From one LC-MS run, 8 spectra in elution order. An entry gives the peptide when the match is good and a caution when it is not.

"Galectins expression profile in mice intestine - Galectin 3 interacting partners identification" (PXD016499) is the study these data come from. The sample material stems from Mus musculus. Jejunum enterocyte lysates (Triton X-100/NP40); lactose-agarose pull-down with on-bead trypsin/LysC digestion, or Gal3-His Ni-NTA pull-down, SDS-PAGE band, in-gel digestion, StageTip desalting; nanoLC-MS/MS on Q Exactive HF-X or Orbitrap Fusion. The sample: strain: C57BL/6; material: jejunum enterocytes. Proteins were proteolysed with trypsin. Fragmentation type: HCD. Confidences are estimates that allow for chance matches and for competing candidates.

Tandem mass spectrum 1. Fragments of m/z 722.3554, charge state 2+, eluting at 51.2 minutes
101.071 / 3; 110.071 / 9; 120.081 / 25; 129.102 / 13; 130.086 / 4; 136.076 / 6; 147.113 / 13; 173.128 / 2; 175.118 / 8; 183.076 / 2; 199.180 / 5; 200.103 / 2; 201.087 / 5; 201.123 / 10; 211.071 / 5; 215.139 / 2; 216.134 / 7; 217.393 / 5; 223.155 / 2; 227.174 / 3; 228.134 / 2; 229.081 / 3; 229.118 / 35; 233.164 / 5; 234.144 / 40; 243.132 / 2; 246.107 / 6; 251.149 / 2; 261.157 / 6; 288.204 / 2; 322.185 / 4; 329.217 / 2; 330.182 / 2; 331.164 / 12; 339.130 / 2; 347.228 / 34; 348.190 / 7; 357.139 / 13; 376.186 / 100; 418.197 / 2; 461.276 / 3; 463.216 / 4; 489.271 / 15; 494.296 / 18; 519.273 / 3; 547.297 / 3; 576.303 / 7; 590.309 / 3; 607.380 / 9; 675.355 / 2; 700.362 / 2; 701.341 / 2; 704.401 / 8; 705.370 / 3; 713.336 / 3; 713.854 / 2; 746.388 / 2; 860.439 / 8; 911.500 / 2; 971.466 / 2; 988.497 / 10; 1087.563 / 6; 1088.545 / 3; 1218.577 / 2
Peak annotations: 357.139 -> b3 | 988.497 -> y8 | 175.118 -> y1 | 860.439 -> y7 | 1087.563 -> y9 | 211.071 -> b2-H2O | 201.087 -> a2 | 101.071 -> Imm-Q | 547.297 -> y4 | 229.081 -> b2 | 713.336 -> precursor-H2O++ | 971.466 -> y8-NH3 | 288.204 -> y2 | 746.388 -> y6 | 339.130 -> b3-H2O | 675.355 -> y5
Candidates, best first:
#1 [+42.0106]-DAQVQNAQC[+57.0215]VLR: 35%
Measured neutral mass: 1442.696 Da

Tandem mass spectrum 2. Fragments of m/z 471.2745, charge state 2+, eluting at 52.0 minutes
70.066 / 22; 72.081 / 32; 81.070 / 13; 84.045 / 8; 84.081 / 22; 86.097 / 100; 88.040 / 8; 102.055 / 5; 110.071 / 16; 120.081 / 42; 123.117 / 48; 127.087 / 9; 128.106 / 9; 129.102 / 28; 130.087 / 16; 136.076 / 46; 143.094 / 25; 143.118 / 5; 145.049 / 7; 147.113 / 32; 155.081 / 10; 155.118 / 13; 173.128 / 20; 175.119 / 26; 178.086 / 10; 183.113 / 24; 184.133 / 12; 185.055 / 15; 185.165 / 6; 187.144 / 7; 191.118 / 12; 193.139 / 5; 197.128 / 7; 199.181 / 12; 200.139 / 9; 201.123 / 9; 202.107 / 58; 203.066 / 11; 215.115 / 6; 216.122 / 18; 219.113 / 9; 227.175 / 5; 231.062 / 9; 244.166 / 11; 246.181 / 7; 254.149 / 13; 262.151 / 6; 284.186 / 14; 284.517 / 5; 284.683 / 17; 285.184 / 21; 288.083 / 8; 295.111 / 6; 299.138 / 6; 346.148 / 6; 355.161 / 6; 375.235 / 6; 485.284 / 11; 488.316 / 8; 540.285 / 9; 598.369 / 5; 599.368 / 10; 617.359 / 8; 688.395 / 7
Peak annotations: 86.097 -> Imm-L/I | 72.081 -> Imm-V | 175.119 -> y1 | 183.113 -> b2 | 254.149 -> b3 | 155.118 -> a2 | 617.359 -> y5 | 84.045 -> Imm-E-H2O | 488.316 -> y4 | 688.395 -> y6 | 375.235 -> y3 | 262.151 -> y2 | 102.055 -> Imm-E
Candidates, best first:
#1 [+26.0157]-VGAAEIISR: 70%
Measured neutral mass: 940.534 Da

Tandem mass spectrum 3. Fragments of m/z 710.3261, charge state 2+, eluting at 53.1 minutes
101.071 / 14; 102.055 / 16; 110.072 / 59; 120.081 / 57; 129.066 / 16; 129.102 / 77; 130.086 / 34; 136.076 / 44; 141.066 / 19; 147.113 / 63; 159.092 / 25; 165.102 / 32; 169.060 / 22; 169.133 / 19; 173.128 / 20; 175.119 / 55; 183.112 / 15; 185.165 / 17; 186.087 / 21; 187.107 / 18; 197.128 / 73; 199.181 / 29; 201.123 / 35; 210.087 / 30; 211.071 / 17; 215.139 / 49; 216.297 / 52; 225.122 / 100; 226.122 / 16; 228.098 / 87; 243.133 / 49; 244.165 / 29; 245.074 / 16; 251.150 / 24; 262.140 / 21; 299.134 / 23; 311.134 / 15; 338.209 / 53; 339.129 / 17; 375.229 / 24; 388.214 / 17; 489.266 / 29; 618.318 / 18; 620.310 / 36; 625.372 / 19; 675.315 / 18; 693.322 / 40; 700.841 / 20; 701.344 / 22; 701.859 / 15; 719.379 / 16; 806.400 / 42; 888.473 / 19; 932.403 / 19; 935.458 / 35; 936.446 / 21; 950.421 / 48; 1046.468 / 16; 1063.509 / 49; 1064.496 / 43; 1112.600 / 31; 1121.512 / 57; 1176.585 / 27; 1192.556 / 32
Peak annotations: 228.098 -> b2 | 129.102 -> y1-H2O | 147.113 -> y1 | 1121.512 -> y10 | 1064.496 -> y9 | 806.400 -> y7 | 620.310 -> y5 | 935.458 -> y8 | 130.086 -> y1-NH3 | 1192.556 -> y11 | 210.087 -> b2-H2O | 489.266 -> y4 | 375.229 -> y3 | 299.134 -> b3 | 262.140 -> y2 | 339.129 -> b4-NH3 | 211.071 -> b2-NH3 | 1046.468 -> y9-H2O | 102.055 -> Imm-E | 719.379 -> y6
Candidates, best first:
#1 [+42.0106]-ANAGEESVMNLDK: 70%
Measured neutral mass: 1418.638 Da

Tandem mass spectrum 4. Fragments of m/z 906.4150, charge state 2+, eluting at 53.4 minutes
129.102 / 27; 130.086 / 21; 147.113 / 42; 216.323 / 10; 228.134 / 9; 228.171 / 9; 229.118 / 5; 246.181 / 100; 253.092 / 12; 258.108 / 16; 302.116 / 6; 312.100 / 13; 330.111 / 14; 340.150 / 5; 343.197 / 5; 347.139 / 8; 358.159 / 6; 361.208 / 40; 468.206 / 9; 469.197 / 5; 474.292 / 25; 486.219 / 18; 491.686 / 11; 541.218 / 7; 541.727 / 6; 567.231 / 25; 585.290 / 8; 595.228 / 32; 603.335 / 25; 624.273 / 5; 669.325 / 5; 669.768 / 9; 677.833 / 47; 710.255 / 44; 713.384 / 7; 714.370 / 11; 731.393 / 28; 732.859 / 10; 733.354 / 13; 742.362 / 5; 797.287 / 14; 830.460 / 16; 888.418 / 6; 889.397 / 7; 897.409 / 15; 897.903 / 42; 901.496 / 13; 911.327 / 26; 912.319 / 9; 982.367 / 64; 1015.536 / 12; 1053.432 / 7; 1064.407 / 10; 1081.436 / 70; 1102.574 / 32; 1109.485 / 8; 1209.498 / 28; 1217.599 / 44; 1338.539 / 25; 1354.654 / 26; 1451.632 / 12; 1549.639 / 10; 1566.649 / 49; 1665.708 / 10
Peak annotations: 246.181 -> y2 | 1081.436 -> b10 | 982.367 -> b9 | 1566.649 -> b14 | 677.833 -> y12++ | 1217.599 -> y11 | 710.255 -> b6 | 147.113 -> y1 | 897.903 -> precursor-NH3++ | 361.208 -> y3 | 1102.574 -> y10 | 595.228 -> b5 | 1209.498 -> b11 | 731.393 -> y6 | 129.102 -> y1-H2O | 911.327 -> b8 | 1354.654 -> y12 | 1338.539 -> b12 | 474.292 -> y4 | 603.335 -> y5 | 567.231 -> a5 | 130.086 -> y1-NH3 | 486.219 -> int(QELD) | 830.460 -> y7 | 258.108 -> int(QE) | 897.409 -> precursor-H2O++ | 797.287 -> b7 | 901.496 -> y8 | 733.354 -> y13++ | 1451.632 -> b13 | 253.092 -> int(HD) | 1015.536 -> y9 | 714.370 -> y6-NH3 | 491.686 -> b9++ | 1665.708 -> b15 | 1064.407 -> b10-NH3 | 669.768 -> b12++ | 228.134 -> int(VQ) | 228.171 -> y2-H2O | 347.139 -> b3 | 541.218 -> b10++ | 713.384 -> y6-H2O | 358.159 -> int(ELD) | 343.197 -> y3-H2O | 669.325 -> y12-NH3++ | 229.118 -> int(LD) | 340.150 -> int(ELD-H2O)
Candidates, best first:
#1 C[+57.0215]SVQ[-17.0265]HDSNAVQELDVK: 70%
Measured neutral mass: 1810.815 Da

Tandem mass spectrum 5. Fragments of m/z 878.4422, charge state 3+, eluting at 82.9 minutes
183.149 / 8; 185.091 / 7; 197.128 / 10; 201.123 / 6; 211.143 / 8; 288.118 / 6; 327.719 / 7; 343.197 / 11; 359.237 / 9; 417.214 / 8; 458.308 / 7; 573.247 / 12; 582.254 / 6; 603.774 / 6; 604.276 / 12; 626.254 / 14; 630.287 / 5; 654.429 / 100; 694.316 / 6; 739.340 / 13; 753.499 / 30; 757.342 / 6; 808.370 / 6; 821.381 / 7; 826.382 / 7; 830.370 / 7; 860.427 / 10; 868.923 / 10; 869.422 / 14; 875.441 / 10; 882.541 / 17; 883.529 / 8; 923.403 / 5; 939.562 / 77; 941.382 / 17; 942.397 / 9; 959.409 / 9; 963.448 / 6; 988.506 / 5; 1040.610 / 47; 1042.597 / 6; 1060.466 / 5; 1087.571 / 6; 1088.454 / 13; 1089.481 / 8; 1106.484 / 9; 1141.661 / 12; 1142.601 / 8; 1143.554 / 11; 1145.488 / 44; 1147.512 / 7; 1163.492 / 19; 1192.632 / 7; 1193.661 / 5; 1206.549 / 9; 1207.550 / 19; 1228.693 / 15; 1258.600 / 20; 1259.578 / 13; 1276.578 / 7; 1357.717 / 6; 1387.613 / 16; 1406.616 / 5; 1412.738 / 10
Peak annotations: 654.429 -> y6 | 939.562 -> y9 | 1040.610 -> y10 | 1145.488 -> b10-H2O | 753.499 -> y7 | 1163.492 -> b10 | 882.541 -> y8 | 1387.613 -> b12-H2O | 1228.693 -> y12 | 626.254 -> b5-H2O | 1088.454 -> b9-H2O | 739.340 -> b6-H2O | 1141.661 -> y11 | 573.247 -> b10-H2O++ | 197.128 -> int(VP) | 1106.484 -> b9 | 359.237 -> y3 | 959.409 -> b8 | 1276.578 -> b11 | 327.719 -> y6++ | 826.382 -> b7-H2O | 458.308 -> y4 | 1357.717 -> y13 | 694.316 -> b12-H2O++ | 757.342 -> b6 | 582.254 -> b10++ | 201.123 -> int(LS) | 288.118 -> int(TGE)
Candidates, best first:
#1 [+42.0106]-TFSHELSDFGLESTTGEVPVVAIR: 85%
Error: +1.0 ppm
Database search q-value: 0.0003
Source protein: Protein disulfide-isomerase A3 (Pdia3, P27773)
Measured neutral mass: 2632.305 Da

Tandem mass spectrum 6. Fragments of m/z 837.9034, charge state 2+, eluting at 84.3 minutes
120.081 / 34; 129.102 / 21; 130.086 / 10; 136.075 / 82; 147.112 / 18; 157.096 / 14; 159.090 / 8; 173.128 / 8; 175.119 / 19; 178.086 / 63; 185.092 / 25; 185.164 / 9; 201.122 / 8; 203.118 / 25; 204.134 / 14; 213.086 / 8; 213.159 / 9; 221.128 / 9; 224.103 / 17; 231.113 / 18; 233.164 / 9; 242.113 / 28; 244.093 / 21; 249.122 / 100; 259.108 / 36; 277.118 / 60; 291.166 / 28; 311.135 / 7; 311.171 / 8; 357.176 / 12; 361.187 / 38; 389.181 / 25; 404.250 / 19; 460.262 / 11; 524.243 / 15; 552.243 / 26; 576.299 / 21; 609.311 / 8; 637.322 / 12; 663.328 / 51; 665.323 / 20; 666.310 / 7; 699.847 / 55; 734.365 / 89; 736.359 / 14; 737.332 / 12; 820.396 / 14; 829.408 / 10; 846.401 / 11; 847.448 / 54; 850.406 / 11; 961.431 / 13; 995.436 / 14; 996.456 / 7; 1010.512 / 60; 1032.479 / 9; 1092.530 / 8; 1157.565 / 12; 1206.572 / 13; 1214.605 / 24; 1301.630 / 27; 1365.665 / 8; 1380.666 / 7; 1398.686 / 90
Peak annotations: 249.122 -> a2 | 1398.686 -> y14 | 734.365 -> y8 | 136.075 -> Imm-Y | 178.086 -> a1 | 277.118 -> b2 | 1010.512 -> y10 | 699.847 -> y14++ | 847.448 -> y9 | 663.328 -> y7 | 259.108 -> b2-H2O | 120.081 -> Imm-F | 242.113 -> int(PSG) | 291.166 -> y3 | 1301.630 -> y13 | 552.243 -> int(PSGFY) | 389.181 -> int(PSGF) | 185.092 -> int(PS) | 1214.605 -> y12 | 129.102 -> y1-H2O | 576.299 -> y6 | 665.323 -> int(PSGFYI) | 404.250 -> y4 | 147.112 -> y1 | 224.103 -> int(PSG-H2O) | 204.134 -> y2 | 157.096 -> int(PS-CO) | 130.086 -> y1-NH3 | 201.122 -> int(IS) | 173.128 -> int(IS-CO) | 1380.666 -> y14-H2O
Candidates, best first:
#1 [+42.0106]-YAPSGFYIASGDISGK: 80%
Measured neutral mass: 1673.792 Da

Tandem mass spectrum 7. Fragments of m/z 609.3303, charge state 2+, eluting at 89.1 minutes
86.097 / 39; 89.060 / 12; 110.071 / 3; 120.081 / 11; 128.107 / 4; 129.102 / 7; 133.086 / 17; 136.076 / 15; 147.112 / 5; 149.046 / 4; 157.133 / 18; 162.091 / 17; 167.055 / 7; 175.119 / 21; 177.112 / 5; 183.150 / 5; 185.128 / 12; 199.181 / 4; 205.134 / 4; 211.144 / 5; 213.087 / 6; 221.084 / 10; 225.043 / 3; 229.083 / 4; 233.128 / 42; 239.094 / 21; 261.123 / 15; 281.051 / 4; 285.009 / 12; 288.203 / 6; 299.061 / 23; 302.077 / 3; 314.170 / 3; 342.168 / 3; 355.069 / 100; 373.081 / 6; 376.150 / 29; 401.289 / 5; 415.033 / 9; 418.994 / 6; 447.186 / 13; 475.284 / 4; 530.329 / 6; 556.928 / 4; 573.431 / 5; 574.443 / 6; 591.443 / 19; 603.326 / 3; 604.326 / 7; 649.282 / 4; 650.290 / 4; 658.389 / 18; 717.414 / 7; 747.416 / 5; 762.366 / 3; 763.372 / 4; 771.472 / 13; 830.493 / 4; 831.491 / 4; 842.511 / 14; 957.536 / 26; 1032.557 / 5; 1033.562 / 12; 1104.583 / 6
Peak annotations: 233.128 -> a2 | 86.097 -> Imm-L/I | 376.150 -> b3 | 957.536 -> y8 | 175.119 -> y1 | 658.389 -> y5 | 162.091 -> a1 | 261.123 -> b2 | 136.076 -> Imm-Y | 842.511 -> y7 | 447.186 -> b4 | 771.472 -> y6 | 530.329 -> y4 | 288.203 -> y2 | 401.289 -> y3
Candidates, best first:
#1 [+26.0157]-YADALQEIIR: 85%
Error: +0.7 ppm
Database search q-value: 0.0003
Source protein: Sulfide:quinone oxidoreductase, mitochondrial (Sqor, Q9R112)
Measured neutral mass: 1216.646 Da

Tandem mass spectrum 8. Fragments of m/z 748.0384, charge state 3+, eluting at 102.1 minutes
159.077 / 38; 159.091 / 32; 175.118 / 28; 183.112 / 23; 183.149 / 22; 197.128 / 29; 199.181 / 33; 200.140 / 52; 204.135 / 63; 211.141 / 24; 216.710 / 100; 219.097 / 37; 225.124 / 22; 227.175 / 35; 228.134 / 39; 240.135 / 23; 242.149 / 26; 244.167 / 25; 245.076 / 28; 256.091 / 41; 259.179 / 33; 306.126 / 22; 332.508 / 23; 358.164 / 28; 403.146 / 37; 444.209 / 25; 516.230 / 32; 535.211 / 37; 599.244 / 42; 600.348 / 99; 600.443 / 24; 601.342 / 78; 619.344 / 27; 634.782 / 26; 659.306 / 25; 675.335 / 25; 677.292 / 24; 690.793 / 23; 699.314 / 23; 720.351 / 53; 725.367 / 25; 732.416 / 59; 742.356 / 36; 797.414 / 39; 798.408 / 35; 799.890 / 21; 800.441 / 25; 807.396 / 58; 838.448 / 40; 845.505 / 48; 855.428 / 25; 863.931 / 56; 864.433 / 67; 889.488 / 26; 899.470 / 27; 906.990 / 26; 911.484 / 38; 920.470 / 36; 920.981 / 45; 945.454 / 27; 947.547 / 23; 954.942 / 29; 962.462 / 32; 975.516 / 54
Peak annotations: 601.342 -> y6-H2O | 864.433 -> y16++ isotope | 204.135 -> y2 | 732.416 -> y7 | 807.396 -> y15++ | 863.931 -> y16++ | 720.351 -> y13-H2O++ | 845.505 -> y8 | 256.091 -> b3-H2O | 159.077 -> b2 | 911.484 -> y17-H2O++ | 403.146 -> b4 | 742.356 -> precursor-NH3+++ | 920.470 -> y17++ | 798.408 -> y15-H2O++ | 516.230 -> b5 | 619.344 -> y6 | 855.428 -> y16-NH3++
Candidates, best first:
#1 GTDELLGVMDQVTIINSTLGK with a potassium ion in place of a proton (+37.956 Da) (unlocalised): 40%
Measured neutral mass: 2241.093 Da